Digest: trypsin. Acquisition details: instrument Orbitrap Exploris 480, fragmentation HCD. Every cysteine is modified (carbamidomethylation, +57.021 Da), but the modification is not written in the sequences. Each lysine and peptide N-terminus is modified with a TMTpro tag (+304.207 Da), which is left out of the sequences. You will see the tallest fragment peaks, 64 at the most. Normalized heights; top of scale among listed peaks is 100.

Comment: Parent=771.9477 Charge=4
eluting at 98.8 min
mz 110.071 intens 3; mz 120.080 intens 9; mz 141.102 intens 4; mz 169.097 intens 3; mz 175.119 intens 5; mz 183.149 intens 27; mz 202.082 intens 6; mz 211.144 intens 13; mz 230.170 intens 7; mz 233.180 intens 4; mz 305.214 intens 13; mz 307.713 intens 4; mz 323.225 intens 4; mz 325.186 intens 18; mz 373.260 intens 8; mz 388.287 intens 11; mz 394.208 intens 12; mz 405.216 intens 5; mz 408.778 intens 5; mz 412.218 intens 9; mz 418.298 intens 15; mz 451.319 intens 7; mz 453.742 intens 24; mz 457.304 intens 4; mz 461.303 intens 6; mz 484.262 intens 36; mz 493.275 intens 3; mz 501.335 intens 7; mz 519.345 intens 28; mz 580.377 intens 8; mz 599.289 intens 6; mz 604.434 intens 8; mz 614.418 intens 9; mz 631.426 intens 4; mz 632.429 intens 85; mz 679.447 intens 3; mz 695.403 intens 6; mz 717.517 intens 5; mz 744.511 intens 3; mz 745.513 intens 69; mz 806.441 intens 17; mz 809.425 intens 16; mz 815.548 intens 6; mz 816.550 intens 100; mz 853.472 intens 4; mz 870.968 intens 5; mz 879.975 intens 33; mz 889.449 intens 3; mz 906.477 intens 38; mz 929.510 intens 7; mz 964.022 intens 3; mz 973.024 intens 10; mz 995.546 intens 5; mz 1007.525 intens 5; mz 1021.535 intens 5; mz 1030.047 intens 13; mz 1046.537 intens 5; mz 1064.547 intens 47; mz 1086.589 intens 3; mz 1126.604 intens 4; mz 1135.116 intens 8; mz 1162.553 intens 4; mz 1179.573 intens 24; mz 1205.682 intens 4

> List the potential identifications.
LTLLAPLNSVFKDGTPPIDAHTR
P(correct): 99%
Lower-ranked matches: none

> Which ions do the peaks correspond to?
110.07 imm H
120.08 imm F
141.10 AP-CO internal
169.10 AP internal
175.12 y1
183.15 PL-CO internal
202.08 NS internal
211.14 PL internal
305.21 whole tag
325.19 PLN internal
405.22 y7²⁺
412.22 PLNS internal
418.30 b1
453.74 y8²⁺
484.26 y4
501.34 b2-H2O
519.35 b2
580.38 FK internal
599.29 y5
604.43 a3
614.42 b3-H2O
632.43 b3
679.45 VFK internal
695.40 FKD internal
717.52 a4
745.51 b4
806.44 y12²⁺
809.43 y7
816.55 b5
870.97 y13-H2O²⁺
879.98 y13²⁺
889.45 y8-NH3
906.48 y8
929.51 y14²⁺
964.02 y15-H2O²⁺
973.02 y15²⁺
1007.53 y9
1021.54 y16-NH3²⁺
1030.05 y16²⁺
1046.54 y10-H2O
1064.55 y10
1086.59 y17²⁺
1126.60 y18-NH3²⁺
1135.12 y18²⁺
1162.55 y11-NH3
1179.57 y11

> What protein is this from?
Transforming growth factor-beta-induced protein ig-h3 (TGFBI, Q15582), residues 410 to 432.

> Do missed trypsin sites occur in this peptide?
Missed after K12; count 1.

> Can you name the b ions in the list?
b1, b2, b3, b4 and b5.